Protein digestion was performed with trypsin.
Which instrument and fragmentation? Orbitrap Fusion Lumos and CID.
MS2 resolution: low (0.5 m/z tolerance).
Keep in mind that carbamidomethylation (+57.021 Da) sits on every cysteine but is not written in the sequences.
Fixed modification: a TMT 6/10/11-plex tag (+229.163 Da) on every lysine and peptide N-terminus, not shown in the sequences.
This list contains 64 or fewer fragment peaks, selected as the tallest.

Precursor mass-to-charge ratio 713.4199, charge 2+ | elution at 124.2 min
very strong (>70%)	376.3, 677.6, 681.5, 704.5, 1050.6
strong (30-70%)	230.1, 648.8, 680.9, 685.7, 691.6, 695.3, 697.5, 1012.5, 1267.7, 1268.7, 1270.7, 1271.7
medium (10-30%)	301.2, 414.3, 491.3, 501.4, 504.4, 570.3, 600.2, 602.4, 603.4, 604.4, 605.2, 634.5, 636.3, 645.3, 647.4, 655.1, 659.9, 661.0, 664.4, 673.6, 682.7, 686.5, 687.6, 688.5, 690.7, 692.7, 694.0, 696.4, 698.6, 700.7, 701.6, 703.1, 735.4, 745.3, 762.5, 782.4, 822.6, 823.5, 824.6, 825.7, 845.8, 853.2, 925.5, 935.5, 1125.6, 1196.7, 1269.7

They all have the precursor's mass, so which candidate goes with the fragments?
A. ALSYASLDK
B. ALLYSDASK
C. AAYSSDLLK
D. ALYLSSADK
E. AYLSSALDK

ALSYASLDK, candidate A.

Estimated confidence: 99%
Peak annotations:
301.2 → b1
376.3 → y1
414.3 → b2
491.3 → y2
501.4 → b3
604.4 → y3
664.4 → b4
704.5 → p-18(2+)
735.4 → b5
762.5 → y5
822.6 → b6
925.5 → y6
935.5 → b7
1012.5 → y7
1050.6 → b8
1125.6 → y8